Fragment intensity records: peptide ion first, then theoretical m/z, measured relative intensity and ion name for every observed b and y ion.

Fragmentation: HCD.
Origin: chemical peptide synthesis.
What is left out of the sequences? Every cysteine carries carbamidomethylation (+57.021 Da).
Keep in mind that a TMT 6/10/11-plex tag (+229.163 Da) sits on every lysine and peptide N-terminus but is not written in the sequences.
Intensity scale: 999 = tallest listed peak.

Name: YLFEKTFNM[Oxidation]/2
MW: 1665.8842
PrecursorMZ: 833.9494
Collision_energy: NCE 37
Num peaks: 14
166.053 30 y1
280.096 50 y2
393.234 999 b1
506.318 639 b2
570.347 320 b5(2+)
620.871 360 b6(2+)
653.386 330 b3
694.405 370 b7(2+)
751.426 420 b8(2+)
782.429 440 b4
885.470 20 y5
1161.581 30 y7
1240.734 20 b6
1274.665 30 y8

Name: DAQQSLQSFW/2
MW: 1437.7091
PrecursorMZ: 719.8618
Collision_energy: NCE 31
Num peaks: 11
205.097 440 y1
345.197 70 b1
352.166 260 y2
416.234 90 b2
544.293 460 b3
672.351 470 b4
759.383 999 b5
872.468 969 b6
1000.526 609 b7
1087.558 340 b8
1234.627 80 b9

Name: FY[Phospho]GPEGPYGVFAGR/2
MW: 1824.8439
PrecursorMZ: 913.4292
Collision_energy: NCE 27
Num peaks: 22
175.119 170 y1
232.140 220 y2
303.178 260 y3
377.239 340 b1
450.246 390 y4
549.314 90 y5
606.336 220 y6
620.268 310 b2
677.290 240 b3
866.452 240 y8
903.385 999 b5
923.473 949 y9
960.407 280 b6
1149.569 160 y11
1206.590 200 y12
1220.523 130 b8
1277.544 50 b9
1376.613 220 b10
1449.620 140 y13
1523.681 80 b11
1594.718 80 b12
1651.740 80 b13

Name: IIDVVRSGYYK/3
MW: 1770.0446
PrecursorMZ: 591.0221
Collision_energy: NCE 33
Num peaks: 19
343.254 130 b1
376.276 160 y1
456.338 40 b2
463.305 130 b6(2+)
501.782 20 y6(2+)
506.821 30 b7(2+)
539.339 160 y2
551.316 30 y7(2+)
571.365 549 b3
600.851 999 y8(2+)
616.864 20 b9(2+)
658.364 60 y9(2+)
670.434 140 b4
698.395 30 b10(2+)
702.402 30 y3
714.906 180 y10(2+)
759.424 70 y4
769.502 50 b5
846.456 130 y5

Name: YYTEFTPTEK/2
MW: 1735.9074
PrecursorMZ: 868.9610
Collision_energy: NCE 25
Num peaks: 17
376.276 599 y1
393.234 719 b1
505.318 130 y2
556.297 430 b2
606.366 50 y3
657.345 210 b3
703.419 999 y4
786.387 410 b4
804.466 360 y5
933.456 280 b5
951.535 240 y6
1034.503 380 b6
1080.578 80 y7
1181.625 140 y8
1232.604 20 b8
1344.688 100 y9
1361.646 30 b9

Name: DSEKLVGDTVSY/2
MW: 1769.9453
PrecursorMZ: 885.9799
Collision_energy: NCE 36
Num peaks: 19
182.081 30 y1
269.113 40 y2
345.197 70 b1
432.229 20 b2
561.272 70 b3
565.845 160 b6(2+)
594.355 60 b7(2+)
651.869 999 b8(2+)
702.393 330 b9(2+)
751.927 120 b10(2+)
795.443 70 b11(2+)
918.530 50 b4
1031.614 50 b5
1130.682 30 b6
1187.704 10 b7
1210.688 10 y9
1302.731 50 b8
1403.778 10 b9
1426.763 20 y11

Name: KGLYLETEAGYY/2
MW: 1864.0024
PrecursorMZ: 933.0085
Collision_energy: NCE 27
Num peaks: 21
182.081 40 y1
345.145 100 y2
402.166 20 y3
473.203 30 y4
581.865 210 b6(2+)
587.428 40 b1
632.389 170 b7(2+)
644.450 10 b2
696.911 579 b8(2+)
703.293 10 y6
732.429 589 b9(2+)
757.534 40 b3
760.940 999 b10(2+)
842.472 370 b11(2+)
920.597 50 b4
1033.681 40 b5
1162.724 60 b6
1263.771 20 b7
1392.814 40 b8
1463.851 20 b9
1520.872 30 b10

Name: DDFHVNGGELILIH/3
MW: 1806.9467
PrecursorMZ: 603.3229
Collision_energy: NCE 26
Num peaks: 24
156.077 999 y1
269.161 210 y2
372.679 639 b4(2+)
382.245 110 y3
422.214 240 b5(2+)
460.224 360 b2
479.235 190 b6(2+)
495.329 40 y4
507.746 80 b7(2+)
536.256 40 b8(2+)
600.778 320 b9(2+)
607.292 170 b3
608.413 40 y5
657.320 789 b10(2+)
674.872 270 y12(2+)
713.862 909 b11(2+)
744.351 190 b4
770.404 629 b12(2+)
794.477 30 y7
826.946 150 b13(2+)
843.420 30 b5
851.499 110 y8
965.541 200 y9
1064.610 80 y10

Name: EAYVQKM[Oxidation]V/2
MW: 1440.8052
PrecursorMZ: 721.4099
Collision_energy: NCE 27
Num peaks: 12
359.213 789 b1
430.250 440 b2
589.353 999 b6(2+)
593.313 450 b3
622.380 240 y3
662.870 799 b7(2+)
692.382 649 b4
750.438 410 y4
820.440 280 b5
849.507 230 y5
1012.570 260 y6
1083.607 280 y7